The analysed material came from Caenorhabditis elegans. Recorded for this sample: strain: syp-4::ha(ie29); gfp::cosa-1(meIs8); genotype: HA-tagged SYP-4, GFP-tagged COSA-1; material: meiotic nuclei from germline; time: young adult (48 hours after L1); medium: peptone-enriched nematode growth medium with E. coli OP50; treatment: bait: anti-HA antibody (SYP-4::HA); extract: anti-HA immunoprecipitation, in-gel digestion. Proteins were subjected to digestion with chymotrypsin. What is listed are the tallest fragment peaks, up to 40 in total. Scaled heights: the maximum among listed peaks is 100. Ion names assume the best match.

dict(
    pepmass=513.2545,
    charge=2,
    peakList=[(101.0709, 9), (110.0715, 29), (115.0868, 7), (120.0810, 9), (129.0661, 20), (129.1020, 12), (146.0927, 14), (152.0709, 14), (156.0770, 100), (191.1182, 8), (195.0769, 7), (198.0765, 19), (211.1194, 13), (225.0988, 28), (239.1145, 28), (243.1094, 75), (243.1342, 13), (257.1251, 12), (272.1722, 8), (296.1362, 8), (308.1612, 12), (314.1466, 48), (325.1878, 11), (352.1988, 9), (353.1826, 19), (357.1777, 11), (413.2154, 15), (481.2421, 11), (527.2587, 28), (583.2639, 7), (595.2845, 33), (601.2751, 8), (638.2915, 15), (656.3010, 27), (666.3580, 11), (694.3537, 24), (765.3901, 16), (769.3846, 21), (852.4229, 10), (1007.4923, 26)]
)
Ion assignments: y1 +H at 156.08, y2 +S at 243.11, y3 +A at 314.15, y4 +V at 413.22, y5 +N at 527.26, y6 +E at 656.30, y7 +L at 769.38, b2 +QQ at 257.13, y2-H2O at 225.10, y3-H2O at 296.14, y6-H2O at 638.29, b2-H2O at 239.11, b3-H2O at 352.20, b3-NH3 at 353.18, b4-H2O at 481.24, b5-H2O at 595.28, b6-H2O at 694.35, b7-H2O at 765.39, b8-H2O at 852.42, a1 at 101.07, internal LE at 243.13, internal LEN at 357.18, Imm-H at 110.07
Rank 1: QQLENVASH - very high
Mods: none
Chemical formula: C42H68N14O16
Share of listed intensity explained: 74%
Bond coverage: 7 of 8
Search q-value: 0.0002